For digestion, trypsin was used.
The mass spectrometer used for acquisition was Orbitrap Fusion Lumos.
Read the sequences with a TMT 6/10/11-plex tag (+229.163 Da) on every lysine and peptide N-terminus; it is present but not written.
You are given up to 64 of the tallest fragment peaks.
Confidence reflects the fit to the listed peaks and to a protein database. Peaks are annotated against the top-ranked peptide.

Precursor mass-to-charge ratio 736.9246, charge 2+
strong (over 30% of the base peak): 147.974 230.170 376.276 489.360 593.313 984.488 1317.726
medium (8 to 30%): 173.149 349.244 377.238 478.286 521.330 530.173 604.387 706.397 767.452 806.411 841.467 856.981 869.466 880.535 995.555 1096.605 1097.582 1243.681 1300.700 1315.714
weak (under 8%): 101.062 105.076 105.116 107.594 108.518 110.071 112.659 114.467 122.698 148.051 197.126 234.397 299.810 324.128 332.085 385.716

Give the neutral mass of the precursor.
In daltons, 1471.835, from (m/z − 1.00728) × 2.

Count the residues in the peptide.
Length: 8 residues.

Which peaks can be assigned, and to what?
* 230.170 = cleaved tag
* 349.244 = a1
* 376.276 = y1
* 377.238 = b1
* 478.286 = b2
* 489.360 = y2
* 593.313 = b3
* 604.387 = y3
* 706.397 = b4
* 767.452 = y4
* 841.467 = a5
* 869.466 = b5
* 880.535 = y5
* 984.488 = b6
* 995.555 = y6
* 1096.605 = y7

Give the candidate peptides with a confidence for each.
- FTDLYDIK | very high, 99%